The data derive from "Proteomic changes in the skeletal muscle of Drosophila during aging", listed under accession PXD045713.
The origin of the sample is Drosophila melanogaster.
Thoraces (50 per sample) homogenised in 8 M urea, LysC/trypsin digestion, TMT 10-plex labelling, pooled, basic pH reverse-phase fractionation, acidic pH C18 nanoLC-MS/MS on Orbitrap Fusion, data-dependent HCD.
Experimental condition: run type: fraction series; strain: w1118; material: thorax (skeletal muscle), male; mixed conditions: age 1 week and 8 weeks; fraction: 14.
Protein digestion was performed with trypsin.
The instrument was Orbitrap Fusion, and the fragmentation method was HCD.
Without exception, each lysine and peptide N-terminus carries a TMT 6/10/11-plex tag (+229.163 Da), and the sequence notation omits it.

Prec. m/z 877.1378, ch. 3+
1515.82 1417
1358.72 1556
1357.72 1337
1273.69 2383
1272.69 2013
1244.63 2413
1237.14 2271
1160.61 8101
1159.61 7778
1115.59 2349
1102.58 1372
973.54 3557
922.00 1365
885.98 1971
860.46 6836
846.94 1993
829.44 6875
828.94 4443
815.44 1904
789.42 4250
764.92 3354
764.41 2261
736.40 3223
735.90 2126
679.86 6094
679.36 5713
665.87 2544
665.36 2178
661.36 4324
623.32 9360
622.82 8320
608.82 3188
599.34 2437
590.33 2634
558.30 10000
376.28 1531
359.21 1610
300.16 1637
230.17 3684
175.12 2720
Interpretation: ETRPLSSDELIGELAQASLQSR (prob. 0.99)
Modifications: only the fixed ones | Elemental formula: C108[13C]4H190N31[15N]O40 | Calculated mass: 2628.3922 Da | Mass error: -0.2 ppm | Bond coverage: 12 of 21 | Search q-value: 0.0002 | Protein match: UV excision repair protein RAD23 (Rad23, Q9XZE0) | Position in protein: 127-148 | Species: Drosophila melanogaster | Order not fixed by the main ion series: T2-D8, S18-S21
Annotation: 558.30 b8++; 623.32 b9++ isotope; 622.82 b9++; 1160.61 y11 isotope; 1159.61 y11; 829.44 b13++ isotope; 860.46 y8; 679.86 b10++ isotope; 679.36 b10++; 828.94 b13++; 661.36 y6; 789.42 y7; 230.17 whole tag; 973.54 y9; 764.92 b12++ isotope; 736.40 b11++ isotope; 175.12 y1; 590.33 y5; 599.34 b3-NH3; 1244.63 b9; 1273.69 y12 isotope; 1115.59 b8; 764.41 b12++; 735.90 b11++; 1272.69 y12; 300.16 internal IGE; 359.21 b1; 1358.72 b10 isotope; 1102.58 y10; 1357.72 b10